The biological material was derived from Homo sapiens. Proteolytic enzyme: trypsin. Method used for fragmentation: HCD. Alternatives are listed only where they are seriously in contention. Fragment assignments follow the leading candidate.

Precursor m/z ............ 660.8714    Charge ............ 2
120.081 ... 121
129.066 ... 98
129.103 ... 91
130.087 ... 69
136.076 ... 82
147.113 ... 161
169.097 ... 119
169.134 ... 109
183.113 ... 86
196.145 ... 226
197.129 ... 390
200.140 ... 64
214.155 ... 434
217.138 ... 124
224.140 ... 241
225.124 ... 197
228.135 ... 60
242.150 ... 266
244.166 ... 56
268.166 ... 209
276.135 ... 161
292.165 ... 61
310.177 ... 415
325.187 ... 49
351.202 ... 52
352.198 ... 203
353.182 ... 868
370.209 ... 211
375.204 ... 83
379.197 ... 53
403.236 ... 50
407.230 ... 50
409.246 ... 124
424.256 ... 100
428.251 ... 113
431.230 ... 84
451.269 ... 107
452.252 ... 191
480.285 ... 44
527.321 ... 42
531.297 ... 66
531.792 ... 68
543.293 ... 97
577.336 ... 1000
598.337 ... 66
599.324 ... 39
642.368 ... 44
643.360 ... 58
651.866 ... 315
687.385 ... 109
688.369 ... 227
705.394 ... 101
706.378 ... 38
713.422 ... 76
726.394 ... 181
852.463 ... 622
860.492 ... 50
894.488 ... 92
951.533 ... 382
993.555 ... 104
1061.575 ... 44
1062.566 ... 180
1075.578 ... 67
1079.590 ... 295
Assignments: y1 147.113, y2 310.177, y3 409.246, y4 480.285, y5 577.336, y6 705.394, y7 852.463, y8 951.533, y9 1079.590, b2 242.150, b3 370.209, y1-H2O 129.103, y1-NH3 130.087, y2-H2O 292.165, y6-NH3 688.369, y9-NH3 1062.566, b2-H2O 224.140, b2-NH3 225.124, b3-H2O 352.198, b3-NH3 353.182, b4-H2O 451.269, b4-NH3 452.252, b5-H2O 598.337, b5-NH3 599.324, b6-H2O 726.394, b8-H2O 894.488, b9-H2O 993.555, a2 214.155, p-H2O++ 651.866, int PA 169.097, int QV-CO 200.140, int QV 228.135, int PAV 268.166, int FQ 276.135, int QVF 375.204, int PAVY 431.230, imm F 120.081, imm Y 136.076
Match: QLQVFQPAVYK (confidence 0.99)
Mods: none
Theoretical neutral mass: 1319.7238 Da
Mass error: +3.4 ppm
Intensity explained: 78%
Protein match: Protein FAM187B (FAM187B, Q17R55)
Location: 275-285
Protein's organism: Homo sapiens
Neutral mass: 1319.728 Da